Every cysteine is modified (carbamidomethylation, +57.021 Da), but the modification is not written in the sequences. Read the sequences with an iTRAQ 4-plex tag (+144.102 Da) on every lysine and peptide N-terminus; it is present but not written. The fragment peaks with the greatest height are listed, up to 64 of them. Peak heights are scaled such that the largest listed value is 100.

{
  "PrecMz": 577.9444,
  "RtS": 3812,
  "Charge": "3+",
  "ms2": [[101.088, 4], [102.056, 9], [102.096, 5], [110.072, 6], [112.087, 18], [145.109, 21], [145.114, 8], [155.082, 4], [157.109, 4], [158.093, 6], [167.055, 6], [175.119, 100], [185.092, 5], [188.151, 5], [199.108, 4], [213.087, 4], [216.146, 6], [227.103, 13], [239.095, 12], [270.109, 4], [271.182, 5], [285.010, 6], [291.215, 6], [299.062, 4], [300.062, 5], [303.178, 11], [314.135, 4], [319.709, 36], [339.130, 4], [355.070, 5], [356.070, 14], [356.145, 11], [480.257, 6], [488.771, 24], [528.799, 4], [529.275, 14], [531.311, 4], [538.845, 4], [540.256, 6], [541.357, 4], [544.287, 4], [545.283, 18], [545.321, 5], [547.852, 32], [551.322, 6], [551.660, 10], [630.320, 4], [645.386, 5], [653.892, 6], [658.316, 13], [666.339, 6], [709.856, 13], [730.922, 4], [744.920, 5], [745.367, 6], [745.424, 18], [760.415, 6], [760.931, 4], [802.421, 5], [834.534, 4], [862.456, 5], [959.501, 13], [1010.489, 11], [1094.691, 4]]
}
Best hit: ASPEEPGDS(ph)PPLRR - 99%
Modifications: phosphorylation on S9
Elemental formula: C67[13C]3H115N21[15N]O27P
Calculated mass: 1730.8111 Da
Mass error: +0.2 ppm
Explained intensity: 58%
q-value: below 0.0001
Protein match: Sterol regulatory element-binding protein cleavage-activating protein (Scap, Q6GQT6)
Residues: 842-855
Order not shown by the fragments: P3-E4, P6-S9, P11-R13
Identified fragments:
175.119	y1
541.357	y4
271.182	y4(2+)
319.709	y5(2+)
216.146	b1
303.178	b2
529.275	b4
658.316	b5
157.109	y1-H2O
158.093	y1-NH3
488.771	y9-H3PO4(2+)
666.339	y12-H3PO4(2+)
709.856	y13-H3PO4(2+)
188.151	a1
630.320	a5
545.283	p-H3PO4(3+)
155.082	int PG
185.092	int SP
199.108	int PE-CO
227.103	int PE
270.109	int PGD
314.135	int SPE
356.145	int PEE
102.056	E immonium
112.087	R-NH3 immonium
145.109	intact tag

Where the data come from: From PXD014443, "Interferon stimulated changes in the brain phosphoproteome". Organism of origin: Mus musculus. Recorded for this sample: material: primary astrocytes; extract: singly phosphorylated peptides; fraction: 2. Proteolytic enzyme: trypsin. Instrument | Q Exactive.